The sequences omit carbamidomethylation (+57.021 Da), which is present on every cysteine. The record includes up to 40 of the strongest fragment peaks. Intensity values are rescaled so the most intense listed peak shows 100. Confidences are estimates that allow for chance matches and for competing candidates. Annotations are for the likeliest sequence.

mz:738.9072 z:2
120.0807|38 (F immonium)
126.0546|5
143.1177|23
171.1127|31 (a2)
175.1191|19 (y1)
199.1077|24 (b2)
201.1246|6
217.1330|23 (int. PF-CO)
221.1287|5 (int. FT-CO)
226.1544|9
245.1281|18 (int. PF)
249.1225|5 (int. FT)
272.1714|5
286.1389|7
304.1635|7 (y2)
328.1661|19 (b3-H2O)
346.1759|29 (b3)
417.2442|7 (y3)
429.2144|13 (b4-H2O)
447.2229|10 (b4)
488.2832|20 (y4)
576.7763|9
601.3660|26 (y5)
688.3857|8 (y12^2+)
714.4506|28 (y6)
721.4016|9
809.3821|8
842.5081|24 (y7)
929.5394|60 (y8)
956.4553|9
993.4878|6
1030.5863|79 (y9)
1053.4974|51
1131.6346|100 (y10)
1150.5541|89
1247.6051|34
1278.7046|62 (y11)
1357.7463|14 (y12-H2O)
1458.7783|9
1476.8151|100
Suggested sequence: TPFTTSQLLALER
Reliability: 99%
Monoisotopic mass: 1475.7984 Da
Precursor mass error: +1.0 ppm
Bond coverage: 12 of 12
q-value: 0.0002
Neutral mass: 1475.800 Da

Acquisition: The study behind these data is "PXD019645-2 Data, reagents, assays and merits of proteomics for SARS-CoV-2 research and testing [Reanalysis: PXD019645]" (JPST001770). The sample was digested using trypsin. MS instrument: Orbitrap Fusion Lumos.